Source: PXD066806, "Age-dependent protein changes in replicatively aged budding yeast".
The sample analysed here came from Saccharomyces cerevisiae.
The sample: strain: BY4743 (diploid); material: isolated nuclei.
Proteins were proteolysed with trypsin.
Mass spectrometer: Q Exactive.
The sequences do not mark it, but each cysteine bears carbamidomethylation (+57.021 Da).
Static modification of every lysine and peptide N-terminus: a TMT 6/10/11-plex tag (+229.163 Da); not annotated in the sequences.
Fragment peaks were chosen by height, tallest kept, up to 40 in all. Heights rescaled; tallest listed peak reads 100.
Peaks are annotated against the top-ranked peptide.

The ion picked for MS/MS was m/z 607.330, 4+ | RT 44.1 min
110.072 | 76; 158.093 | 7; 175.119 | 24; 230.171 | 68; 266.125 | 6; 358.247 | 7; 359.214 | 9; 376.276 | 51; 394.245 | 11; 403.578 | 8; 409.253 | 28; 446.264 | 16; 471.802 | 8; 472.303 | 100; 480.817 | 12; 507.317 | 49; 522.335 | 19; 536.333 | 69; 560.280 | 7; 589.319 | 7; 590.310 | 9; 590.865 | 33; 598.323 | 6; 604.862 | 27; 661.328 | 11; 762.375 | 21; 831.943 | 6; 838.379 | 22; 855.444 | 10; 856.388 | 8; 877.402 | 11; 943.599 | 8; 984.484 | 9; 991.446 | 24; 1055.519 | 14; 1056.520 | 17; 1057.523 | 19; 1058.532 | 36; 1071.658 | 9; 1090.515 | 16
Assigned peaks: b4^2 (472.303) | imm H (110.072) | b5^2 (536.333) | cleaved tag (230.171) | b6^2 (604.862) | y8 (991.446) | y1 (175.119) | y6 (762.375) | y9 (1090.515) | b7^3 (446.264) | y5 (661.328) | y7 (877.402) | b5 (1071.658) | b4 (943.599) | b6^3 (403.578) | y1-NH3 (158.093) | b2^2 (358.247) | y4 (560.280) | internal QH (266.125)
Best candidate: KQIDQHQVNDTTQQER
Assignment confidence: 90%
Also possible: none in contention
Molecular formula: C95[13C]8H170N30[15N]2O35; Explained intensity: 57%; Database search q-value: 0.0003; Taxon: Saccharomyces cerevisiae; Measured neutral mass: 2425.291 Da